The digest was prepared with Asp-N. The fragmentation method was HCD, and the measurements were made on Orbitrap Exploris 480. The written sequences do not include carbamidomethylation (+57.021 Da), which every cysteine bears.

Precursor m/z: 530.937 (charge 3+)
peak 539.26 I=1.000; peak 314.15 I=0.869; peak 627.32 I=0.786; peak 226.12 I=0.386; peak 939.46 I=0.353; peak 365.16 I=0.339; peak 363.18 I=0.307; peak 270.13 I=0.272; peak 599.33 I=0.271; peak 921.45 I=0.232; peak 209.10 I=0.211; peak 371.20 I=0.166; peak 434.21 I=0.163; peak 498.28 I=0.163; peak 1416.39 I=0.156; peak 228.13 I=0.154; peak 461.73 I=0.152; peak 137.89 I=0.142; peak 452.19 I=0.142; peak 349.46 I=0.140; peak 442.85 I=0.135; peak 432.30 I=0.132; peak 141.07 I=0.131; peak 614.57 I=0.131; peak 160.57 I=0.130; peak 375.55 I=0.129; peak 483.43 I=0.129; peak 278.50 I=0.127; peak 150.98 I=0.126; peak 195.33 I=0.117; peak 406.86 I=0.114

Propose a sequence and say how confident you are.
LNRNEPQSIPQHAS, probability 0.99

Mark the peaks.
314.15 is y3 +HAS, 539.26 is y5 +PQ, 270.13 is y5^2+, 228.13 is b2 +LN, 498.28 is b4 +RN, 627.32 is b5 +E, 939.46 is b8 +PQS, 921.45 is b8-H2O, 599.33 is a5, 209.10 is internal-HA, 226.12 is internal-PQ, 363.18 is internal-PQH, 434.21 is internal-PQHA

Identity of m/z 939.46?
It is b8 at m/z 939.46: the first 8 residues (LNRNEPQS), charge 1+.